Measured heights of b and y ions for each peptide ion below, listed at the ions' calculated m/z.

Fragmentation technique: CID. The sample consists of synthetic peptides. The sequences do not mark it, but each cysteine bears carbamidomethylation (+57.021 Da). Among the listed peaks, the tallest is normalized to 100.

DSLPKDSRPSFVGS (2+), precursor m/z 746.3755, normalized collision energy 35
498.759	2	b9^2
540.278	4	y10^2
541.298	2	b5
542.275	1	b10^2
588.804	100	y11^2
593.293	8	y6
615.809	3	b11^2
645.346	12	y12^2
656.325	17	b6
665.344	8	b12^2
688.862	42	y13^2
693.854	7	b13^2
836.426	33	y8
899.458	8	b8
951.453	18	y9
1079.548	4	y10
1176.601	22	y11

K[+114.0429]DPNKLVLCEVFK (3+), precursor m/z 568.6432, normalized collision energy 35
294.181	5	y2
341.665	4	y5^2
349.185	3	b5^2
358.172	25	b2
393.250	4	y3
398.207	17	y6^2
405.727	26	b6^2
447.741	5	y7^2
455.225	60	b3
504.283	8	y8^2
511.803	20	b8^2
522.292	6	y4
591.819	3	b9^2
625.352	2	y10^2
656.340	6	b10^2
673.879	77	y11^2
682.323	33	y5
697.363	17	b5
705.874	10	b11^2
731.392	12	y12^2
779.408	9	b12^2
795.407	100	y6
810.447	10	b6
894.475	30	y7
909.515	6	b7
1007.559	7	y8
1022.599	1	b8

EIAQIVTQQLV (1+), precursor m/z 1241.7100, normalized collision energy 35
555.314	3	b5
588.335	3	y5
654.382	10	b6
687.404	3	y6
755.430	5	b7
800.488	2	y7
883.488	20	b8
928.546	3	y8
999.583	3	y9
1011.547	40	b9
1124.631	100	b10

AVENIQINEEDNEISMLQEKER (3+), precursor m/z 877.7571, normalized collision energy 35
414.198	3	b4
467.245	2	y7^2
510.761	7	y8^2
527.282	9	b5
567.303	1	y9^2
655.341	4	b6
688.846	3	y11^2
689.358	2	y5
746.359	5	y12^2
768.425	10	b7
802.442	3	y6
810.880	6	y13^2
932.423	49	y15^2
933.482	32	y7
988.965	56	y16^2
1011.511	2	b9
1020.514	2	y8
1052.994	100	y17^2
1109.536	21	y18^2
1140.553	2	b10
1166.558	30	y19^2
1229.076	2	b21^2
1231.079	22	y20^2

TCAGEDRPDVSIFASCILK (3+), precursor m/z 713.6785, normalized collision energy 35
260.197	1	y2
262.086	8	b2
333.123	3	b3
395.661	2	b7^2
419.728	2	y7^2
501.701	3	b9^2
519.187	2	b5
533.312	3	y4
551.235	6	b10^2
594.751	11	b11^2
620.344	12	y5
634.214	3	b6
651.293	13	b12^2
675.360	3	y12^2
691.381	17	y6
753.411	5	y13^2
760.346	6	b14^2
790.315	2	b7
803.862	4	b15^2
810.924	10	y14^2
838.449	37	y7
875.446	3	y15^2
883.877	1	b16^2
887.368	6	b8
903.956	42	y16^2
939.475	100	y17^2
940.419	47	b17^2
951.533	6	y8
996.961	8	b18^2
1002.395	1	b9
1019.490	2	y18^2
1038.565	5	y9
1101.463	2	b10
1137.634	2	y10
1188.495	2	b11
1301.579	2	b12

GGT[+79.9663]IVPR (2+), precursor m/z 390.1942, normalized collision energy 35
175.119	6	y1
242.666	1	y4^2
272.172	65	y2
296.064	20	b3
333.173	6	y5^2
361.683	2	y6^2
371.240	100	y3
409.148	10	b4
484.324	22	y4
508.217	19	b5
605.269	1	b6
665.338	2	y5